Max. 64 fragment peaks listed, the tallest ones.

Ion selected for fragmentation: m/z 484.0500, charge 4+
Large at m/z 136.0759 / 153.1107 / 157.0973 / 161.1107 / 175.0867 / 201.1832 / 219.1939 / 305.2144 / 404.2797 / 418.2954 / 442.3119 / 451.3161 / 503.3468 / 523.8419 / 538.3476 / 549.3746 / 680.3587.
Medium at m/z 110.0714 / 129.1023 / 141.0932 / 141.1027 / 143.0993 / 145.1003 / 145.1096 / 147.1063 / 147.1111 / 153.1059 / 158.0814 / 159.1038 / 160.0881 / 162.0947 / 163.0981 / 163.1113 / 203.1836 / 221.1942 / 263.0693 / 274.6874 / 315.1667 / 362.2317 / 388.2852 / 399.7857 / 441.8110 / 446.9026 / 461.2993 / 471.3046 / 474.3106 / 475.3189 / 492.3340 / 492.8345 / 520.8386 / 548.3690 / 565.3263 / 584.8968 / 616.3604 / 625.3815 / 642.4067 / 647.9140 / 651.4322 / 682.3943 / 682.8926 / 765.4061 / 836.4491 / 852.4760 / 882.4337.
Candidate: [iTRAQ8plex]-VVM[Oxidation]DALTK[iTRAQ8plex]K[iTRAQ8plex]
Confidence: confident, 99%
PTMs: an iTRAQ 8-plex tag on the N-terminus, oxidation on M3, an iTRAQ 8-plex tag on K8 and an iTRAQ 8-plex tag on K9
Elemental formula: C65[13C]21H153N20[15N]3O23S
Calculated mass: 1932.1846 Da
Error: -7.1 ppm
Matched intensity: 26%
Precursor neutral mass: 1932.171 Da
Residues the ladder does not order: none
Annotation:
451.3161,y1
442.3119,y2^2
492.8345,y3^2
549.3746,y4^2
584.8968,y5^2
642.4067,y6^2
404.2797,b1
503.3468,b2
765.4061,b4
836.4491,b5
305.2144,tag ion

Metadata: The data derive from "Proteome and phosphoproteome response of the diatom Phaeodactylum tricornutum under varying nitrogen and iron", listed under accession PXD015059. The sample derives from Phaeodactylum tricornutum. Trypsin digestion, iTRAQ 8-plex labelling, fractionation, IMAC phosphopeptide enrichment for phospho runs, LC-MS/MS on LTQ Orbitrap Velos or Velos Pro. Sample conditions: material: cells; fraction: fraction 1. Source instrument: LTQ Orbitrap Velos.